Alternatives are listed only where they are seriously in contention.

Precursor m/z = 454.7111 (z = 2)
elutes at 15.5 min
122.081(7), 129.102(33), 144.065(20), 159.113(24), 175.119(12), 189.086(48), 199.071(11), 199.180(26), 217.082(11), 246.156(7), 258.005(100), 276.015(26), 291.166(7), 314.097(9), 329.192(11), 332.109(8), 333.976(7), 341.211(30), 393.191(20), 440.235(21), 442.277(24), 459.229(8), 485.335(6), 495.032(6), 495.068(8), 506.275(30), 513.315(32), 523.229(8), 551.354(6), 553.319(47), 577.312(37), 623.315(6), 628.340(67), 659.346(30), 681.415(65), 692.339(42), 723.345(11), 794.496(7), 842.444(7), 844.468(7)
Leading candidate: DTDALM(+15.99)AR
Match probability: 99%
Next best: none close
Modifications: oxidation on M6
Molecular formula: C35H61N11O15S
Monoisotopic mass: 907.4069 Da
Mass error: +0.8 ppm
Share of listed intensity explained: 41%
Backbone bonds with an ion: 6 of 7
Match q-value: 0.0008
Protein's organism: Spironucleus salmonicida
Observed mass: 907.408 Da
Peak assignments: 175.12 -> y1 | 189.09 -> a2 | 199.07 -> b2-H2O | 217.08 -> b2 | 246.16 -> y2 | 314.10 -> b3-H2O | 329.19 -> y3-CH4SO | 332.11 -> b3 | 393.19 -> y3 | 442.28 -> y4-CH4SO | 506.28 -> y4 | 513.32 -> y5-CH4SO | 577.31 -> y5 | 628.34 -> y6-CH4SO | 692.34 -> y6

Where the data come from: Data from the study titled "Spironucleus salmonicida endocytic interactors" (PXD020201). Sample species: Spironucleus salmonicida. Recorded for this sample: extract: native anti-HA co-immunoprecipitation eluate. Digestion enzyme: trypsin. Run on Orbitrap Fusion Lumos.